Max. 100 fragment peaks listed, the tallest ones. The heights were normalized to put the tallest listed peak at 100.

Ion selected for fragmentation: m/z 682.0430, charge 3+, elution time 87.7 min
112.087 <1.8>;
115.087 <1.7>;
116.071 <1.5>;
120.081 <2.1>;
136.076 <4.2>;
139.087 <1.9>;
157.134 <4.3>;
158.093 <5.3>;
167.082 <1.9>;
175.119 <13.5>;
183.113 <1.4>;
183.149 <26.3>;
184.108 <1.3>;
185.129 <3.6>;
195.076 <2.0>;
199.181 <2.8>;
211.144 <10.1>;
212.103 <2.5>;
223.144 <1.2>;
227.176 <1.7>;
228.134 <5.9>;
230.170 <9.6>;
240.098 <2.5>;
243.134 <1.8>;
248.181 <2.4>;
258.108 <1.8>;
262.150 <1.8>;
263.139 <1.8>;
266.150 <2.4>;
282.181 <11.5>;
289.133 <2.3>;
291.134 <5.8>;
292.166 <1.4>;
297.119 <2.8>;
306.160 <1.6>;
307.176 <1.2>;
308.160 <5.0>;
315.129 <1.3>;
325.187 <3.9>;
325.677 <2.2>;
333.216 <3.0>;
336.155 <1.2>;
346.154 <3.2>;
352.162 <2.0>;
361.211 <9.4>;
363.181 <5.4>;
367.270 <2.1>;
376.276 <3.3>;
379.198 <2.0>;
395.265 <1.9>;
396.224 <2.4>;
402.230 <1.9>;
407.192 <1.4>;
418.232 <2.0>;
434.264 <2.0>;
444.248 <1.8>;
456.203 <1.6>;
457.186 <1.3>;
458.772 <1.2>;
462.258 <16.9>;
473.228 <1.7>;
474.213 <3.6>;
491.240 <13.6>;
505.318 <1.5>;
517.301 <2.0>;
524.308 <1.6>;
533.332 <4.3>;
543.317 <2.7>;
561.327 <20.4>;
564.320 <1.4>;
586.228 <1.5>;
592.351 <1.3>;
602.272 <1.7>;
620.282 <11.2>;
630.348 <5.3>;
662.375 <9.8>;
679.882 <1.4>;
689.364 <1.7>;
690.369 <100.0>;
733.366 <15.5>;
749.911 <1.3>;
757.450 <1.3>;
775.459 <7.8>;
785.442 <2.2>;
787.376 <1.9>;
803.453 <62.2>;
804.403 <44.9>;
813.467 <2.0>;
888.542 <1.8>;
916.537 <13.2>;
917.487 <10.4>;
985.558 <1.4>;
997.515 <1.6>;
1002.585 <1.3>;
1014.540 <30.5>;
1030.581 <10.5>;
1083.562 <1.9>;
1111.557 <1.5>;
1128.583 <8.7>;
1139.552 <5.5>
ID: (+229.16)-MTVELINPIAIEQGMR
Reliability: near certain, 99%
Modified residues: a TMT 6/10/11-plex tag on the N-terminus
Monoisotopic mass: 2043.1060 Da
Error: +0.6 ppm
Intensity explained: 86%
Bonds covered: 15 of 15
Order not fixed by the main ion series: none
What each peak is:
112.087	immonium R-NH3
157.134	int. IA-CO
158.093	y1-NH3+
175.119	y1+
183.149	int. PI-CO
184.108	int. NP-CO
185.129	int. IA
199.181	int. LI-CO
211.144	int. PI
212.103	int. NP
227.176	int. LI
228.134	int. IN
230.170	whole tag
240.098	int. EQ-H2O
243.134	int. EL
258.108	int. EQ
282.181	int. PIA
289.133	y2-NH3+
297.119	int. EQG-H2O
306.160	y2+
315.129	int. EQG
325.187	int. INP
333.216	a1+
346.154	y3-NH3+
361.211	b1+
363.181	y3+
395.265	int. PIAI
396.224	int. NPIA
434.264	a2+
444.248	b2-H2O+
462.258	b2+
473.228	y4-H2O+
474.213	y4-NH3+
491.240	y4+
524.308	int. PIAIE
533.332	a3+
543.317	b3-H2O+
561.327	b3+
602.272	y5-H2O+
620.282	y5+
662.375	a4+
690.369	b4+
733.366	y6+
775.459	a5+
785.442	b5-H2O+
787.376	y7-NH3+
803.453	b5+
804.403	y7+
888.542	a6+
916.537	b6+
917.487	y8+
997.515	y9-NH3+
1002.585	a7+
1014.540	y9+
1030.581	b7+
1111.557	y10-NH3+
1128.583	y10+

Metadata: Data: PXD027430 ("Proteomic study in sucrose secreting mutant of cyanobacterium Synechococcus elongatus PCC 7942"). The biological material was derived from Synechococcus elongatus PCC 7942 = FACHB-805. Proteomic analysis of a Synechococcus elongatus PCC 7942 strain engineered for inducible sucrose secretion, to see how sucrose export changes the proteome. Samples were TMT-labelled and pooled, so the single run holds several conditions mixed together. Experimental condition: strain: PCC 7942. Proteolysis was carried out with trypsin. Data acquired on Q Exactive HF.